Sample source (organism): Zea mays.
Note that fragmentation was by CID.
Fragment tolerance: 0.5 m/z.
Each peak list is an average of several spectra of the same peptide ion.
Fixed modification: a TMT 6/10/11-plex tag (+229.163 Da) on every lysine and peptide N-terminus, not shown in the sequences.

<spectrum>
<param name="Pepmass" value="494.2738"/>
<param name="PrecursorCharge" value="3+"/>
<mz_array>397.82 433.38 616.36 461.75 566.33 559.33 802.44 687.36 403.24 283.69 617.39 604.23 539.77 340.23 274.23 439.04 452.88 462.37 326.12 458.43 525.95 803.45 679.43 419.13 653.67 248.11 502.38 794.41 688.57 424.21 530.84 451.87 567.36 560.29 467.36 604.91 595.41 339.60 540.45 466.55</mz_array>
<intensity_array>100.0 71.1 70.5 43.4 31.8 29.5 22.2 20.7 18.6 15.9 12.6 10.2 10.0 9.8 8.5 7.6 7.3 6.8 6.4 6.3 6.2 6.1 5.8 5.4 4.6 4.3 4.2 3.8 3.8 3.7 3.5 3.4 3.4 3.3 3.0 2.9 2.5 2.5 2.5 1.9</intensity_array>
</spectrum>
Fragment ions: 274.23 = y2 +VR, 403.24 = y3 +E, 502.38 = y4 +V, 559.33 = y5 +G, 616.36 = y6 +G, 687.36 = y7 +A, 802.44 = y8 +D, 458.43 = y9^2 +L, 248.11 = b3^2 +HGA, 566.33 = b4 +A, 283.69 = b4^2, 679.43 = b5 +L, 340.23 = b5^2, 794.41 = b6 +D, 397.82 = b6^2, 433.38 = b7^2 +A, 461.75 = b8^2 +G, 539.77 = b10^2 +GV, 604.23 = b11^2 +E, 530.84 = b10-18^2, 467.36 = a3, 560.29 = y5 M+1, 567.36 = b4 M+1, 617.39 = y6 M+1, 803.45 = y8 M+1
Plausible peptides:
1. HGAALDAGGVEVR: 99%
Modified residues: only the fixed ones | Formula: C60[13C]4H106N19[15N]O20 | Order not fixed by the main ion series: H1-A3, V12-R13